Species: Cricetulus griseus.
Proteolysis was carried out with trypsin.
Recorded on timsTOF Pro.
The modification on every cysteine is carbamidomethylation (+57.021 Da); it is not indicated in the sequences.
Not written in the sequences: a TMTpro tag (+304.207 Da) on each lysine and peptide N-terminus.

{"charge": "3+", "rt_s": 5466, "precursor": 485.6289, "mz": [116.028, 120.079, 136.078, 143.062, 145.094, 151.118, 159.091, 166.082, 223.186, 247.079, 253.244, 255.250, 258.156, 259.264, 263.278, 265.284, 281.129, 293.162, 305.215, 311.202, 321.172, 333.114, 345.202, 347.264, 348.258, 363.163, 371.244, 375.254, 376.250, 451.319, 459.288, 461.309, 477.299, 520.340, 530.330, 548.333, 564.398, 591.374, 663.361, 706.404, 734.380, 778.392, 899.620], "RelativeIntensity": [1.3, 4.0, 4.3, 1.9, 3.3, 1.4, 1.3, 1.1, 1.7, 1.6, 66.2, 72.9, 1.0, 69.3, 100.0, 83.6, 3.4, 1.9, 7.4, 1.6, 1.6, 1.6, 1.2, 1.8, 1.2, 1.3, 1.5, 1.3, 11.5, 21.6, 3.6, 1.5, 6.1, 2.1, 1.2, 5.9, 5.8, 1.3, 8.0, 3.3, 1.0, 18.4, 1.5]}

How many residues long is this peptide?
Its length is 8 residues.

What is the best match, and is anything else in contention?
ATADDLIK
Assignment confidence: confident

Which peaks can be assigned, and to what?
305.22 whole tag; 348.26 a1; 376.25 b1; 451.32 y1; 459.29 b2-H2O; 477.30 b2; 520.34 a3; 530.33 b3-H2O; 548.33 b3; 564.40 y2; 663.36 b4; 778.39 b5

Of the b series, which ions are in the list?
b1, b2, b3, b4 and b5.

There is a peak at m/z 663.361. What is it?
m/z 663.361 represents b4, namely the first 4 residues (ATAD), charge 1+.

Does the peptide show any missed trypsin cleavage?
Zero.